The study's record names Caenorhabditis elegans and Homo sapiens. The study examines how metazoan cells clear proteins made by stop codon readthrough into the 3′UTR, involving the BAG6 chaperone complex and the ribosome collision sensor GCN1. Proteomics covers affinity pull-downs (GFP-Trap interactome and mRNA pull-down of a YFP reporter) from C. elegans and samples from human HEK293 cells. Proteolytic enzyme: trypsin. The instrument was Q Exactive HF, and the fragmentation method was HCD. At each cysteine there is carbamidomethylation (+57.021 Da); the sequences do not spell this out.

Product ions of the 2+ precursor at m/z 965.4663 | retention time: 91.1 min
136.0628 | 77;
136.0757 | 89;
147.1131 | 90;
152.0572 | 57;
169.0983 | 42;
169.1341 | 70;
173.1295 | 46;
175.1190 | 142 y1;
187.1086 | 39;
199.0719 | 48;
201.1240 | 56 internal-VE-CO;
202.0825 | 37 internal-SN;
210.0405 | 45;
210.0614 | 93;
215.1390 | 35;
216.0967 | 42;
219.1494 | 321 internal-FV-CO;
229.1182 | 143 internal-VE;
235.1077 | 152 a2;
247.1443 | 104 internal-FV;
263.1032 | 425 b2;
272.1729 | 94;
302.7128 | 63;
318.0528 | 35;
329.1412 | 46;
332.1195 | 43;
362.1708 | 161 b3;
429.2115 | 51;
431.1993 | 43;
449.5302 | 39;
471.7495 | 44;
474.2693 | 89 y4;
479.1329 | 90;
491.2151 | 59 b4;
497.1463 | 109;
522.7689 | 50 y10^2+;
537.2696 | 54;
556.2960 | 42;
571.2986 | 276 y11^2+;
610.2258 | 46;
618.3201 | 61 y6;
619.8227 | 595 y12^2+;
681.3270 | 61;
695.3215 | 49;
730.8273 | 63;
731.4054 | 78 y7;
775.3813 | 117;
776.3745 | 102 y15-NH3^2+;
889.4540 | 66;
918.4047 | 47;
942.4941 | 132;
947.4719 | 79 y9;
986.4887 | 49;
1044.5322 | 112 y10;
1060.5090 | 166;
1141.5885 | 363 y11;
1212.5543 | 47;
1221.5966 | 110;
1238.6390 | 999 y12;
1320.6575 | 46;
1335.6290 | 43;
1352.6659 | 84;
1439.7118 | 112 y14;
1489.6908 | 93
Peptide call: DFVESNPPPSELGSPTTR, secure
Mods: none; Elemental formula: C83H128N22O31; Precursor mass error: +3.3 ppm; Matched intensity: 62%; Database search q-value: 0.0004; Precursor neutral mass: 1928.918 Da; Stretches of unproven order: D1-F2, S5-N6, S10-E11, G13-S14, P15-T17